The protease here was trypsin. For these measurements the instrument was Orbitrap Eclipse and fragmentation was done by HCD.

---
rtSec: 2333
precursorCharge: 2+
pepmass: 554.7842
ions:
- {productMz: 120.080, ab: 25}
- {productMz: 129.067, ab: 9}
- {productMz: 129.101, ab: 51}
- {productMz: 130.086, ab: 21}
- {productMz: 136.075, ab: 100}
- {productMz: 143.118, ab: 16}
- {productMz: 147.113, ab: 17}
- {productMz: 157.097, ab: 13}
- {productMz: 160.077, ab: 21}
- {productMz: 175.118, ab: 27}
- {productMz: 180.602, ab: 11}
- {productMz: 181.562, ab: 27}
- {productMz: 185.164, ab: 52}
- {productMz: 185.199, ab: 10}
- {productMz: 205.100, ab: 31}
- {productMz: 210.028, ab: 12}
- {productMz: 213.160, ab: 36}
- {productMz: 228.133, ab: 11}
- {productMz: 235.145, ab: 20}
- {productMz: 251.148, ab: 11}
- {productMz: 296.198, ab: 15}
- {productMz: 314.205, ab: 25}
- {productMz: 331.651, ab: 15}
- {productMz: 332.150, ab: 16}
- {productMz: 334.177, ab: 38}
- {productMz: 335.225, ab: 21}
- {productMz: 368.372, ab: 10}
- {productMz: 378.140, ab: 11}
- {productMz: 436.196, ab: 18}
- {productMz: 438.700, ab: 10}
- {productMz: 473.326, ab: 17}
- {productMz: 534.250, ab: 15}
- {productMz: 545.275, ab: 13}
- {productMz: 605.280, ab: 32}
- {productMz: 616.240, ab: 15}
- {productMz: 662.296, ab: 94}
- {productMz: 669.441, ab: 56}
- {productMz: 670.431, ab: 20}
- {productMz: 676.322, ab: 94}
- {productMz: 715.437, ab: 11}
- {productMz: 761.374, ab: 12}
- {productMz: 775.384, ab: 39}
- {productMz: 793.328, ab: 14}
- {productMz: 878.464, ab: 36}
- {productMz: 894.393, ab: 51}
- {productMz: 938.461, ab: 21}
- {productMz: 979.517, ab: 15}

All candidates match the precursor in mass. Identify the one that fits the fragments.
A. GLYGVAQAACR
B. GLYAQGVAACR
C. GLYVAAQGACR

Option C. Matched b and y ions per candidate: 4 for A, 4 for B and 7 for C.

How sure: high
Assignments: 136.075 = imm Y; 676.322 = y7; 775.384 = y8; 334.177 = b3; 605.280 = y6; 175.118 = y1; 938.461 = y9; 143.118 = a2; 534.250 = y5